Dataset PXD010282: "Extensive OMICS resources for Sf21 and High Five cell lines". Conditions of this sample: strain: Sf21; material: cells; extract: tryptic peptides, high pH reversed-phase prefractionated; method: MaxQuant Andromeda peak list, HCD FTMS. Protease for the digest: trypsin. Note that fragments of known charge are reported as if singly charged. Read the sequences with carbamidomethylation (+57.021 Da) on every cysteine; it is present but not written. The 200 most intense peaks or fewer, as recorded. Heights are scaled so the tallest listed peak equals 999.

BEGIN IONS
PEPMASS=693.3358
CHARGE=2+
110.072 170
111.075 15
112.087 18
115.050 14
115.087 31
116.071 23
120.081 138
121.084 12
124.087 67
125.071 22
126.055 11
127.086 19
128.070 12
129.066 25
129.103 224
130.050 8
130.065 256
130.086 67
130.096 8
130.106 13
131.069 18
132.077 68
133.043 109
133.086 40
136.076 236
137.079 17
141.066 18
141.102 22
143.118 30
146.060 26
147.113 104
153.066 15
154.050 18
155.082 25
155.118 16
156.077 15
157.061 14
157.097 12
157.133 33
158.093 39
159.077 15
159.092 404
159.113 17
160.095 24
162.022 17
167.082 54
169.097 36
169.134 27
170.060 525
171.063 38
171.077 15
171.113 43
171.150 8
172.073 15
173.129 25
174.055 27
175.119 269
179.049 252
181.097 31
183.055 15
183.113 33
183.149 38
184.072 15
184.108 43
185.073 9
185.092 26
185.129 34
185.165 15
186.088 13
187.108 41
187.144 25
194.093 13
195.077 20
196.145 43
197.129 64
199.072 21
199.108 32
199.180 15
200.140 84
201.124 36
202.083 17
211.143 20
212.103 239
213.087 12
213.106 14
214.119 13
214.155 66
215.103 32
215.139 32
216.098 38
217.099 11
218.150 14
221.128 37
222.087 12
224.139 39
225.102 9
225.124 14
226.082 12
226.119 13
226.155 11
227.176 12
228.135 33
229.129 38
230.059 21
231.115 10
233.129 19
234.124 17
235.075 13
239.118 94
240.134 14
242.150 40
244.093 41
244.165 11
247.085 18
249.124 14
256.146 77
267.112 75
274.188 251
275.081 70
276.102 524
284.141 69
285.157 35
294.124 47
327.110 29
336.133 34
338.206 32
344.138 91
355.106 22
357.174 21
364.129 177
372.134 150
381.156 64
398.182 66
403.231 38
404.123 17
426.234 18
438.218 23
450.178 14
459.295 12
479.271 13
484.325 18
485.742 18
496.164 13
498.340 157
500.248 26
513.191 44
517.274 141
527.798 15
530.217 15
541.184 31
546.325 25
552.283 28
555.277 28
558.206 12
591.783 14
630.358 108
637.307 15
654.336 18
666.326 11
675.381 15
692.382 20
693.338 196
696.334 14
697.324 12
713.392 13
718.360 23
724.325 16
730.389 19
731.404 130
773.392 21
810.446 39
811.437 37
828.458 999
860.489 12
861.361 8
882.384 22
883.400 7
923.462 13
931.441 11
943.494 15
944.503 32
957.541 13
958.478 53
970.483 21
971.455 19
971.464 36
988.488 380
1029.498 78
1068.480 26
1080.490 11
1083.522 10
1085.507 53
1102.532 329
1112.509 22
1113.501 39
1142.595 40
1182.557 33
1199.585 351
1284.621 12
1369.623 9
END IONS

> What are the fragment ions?
y1 +R 175.119
y2 +V 274.188
y3 +E 403.231
y4 +N 517.274
y5 +L 630.358
y6 +T 731.404
y7 +P 828.458
y8 +C 988.488
y9 +N 1102.532
y10 +P 1199.585
b2 +WP 284.141
b3 +N 398.182
y1-NH3 158.093
y4-NH3 500.248
y6-H2O 713.392
y7-H2O 810.446
y7-NH3 811.437
y8-H2O 970.483
y8-NH3 971.464
y8-H2O^2 485.742
y9-NH3 1085.507
y10-NH3 1182.557
y10-NH3^2 591.783
b3-NH3 381.156
b4-NH3 541.184
a2 256.146
p^2 693.338
internal PT-CO 171.113
internal PT-H2O 181.097
internal PN-CO 184.108
internal TL-CO 187.144
internal TL-H2O 197.129
internal PT 199.108
internal LN-CO 200.140
internal PN 212.103
internal TL 215.139
internal NE-CO 216.098
internal NE-H2O 226.082
internal LN 228.135
internal NE 244.093
internal NC-CO 247.085
internal NC 275.081
internal PNC 372.134
internal PTLN 426.234
internal PTLNE 555.277
immonium R-NH3 112.087
immonium C(cam) 133.043
immonium W 159.092
immonium W iso1 160.095
internal PN iso1 213.106
internal NE-CO iso1 217.099

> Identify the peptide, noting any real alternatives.
WPNCPTLNEVR
Confidence in the match: secure, 99%
Also possible: none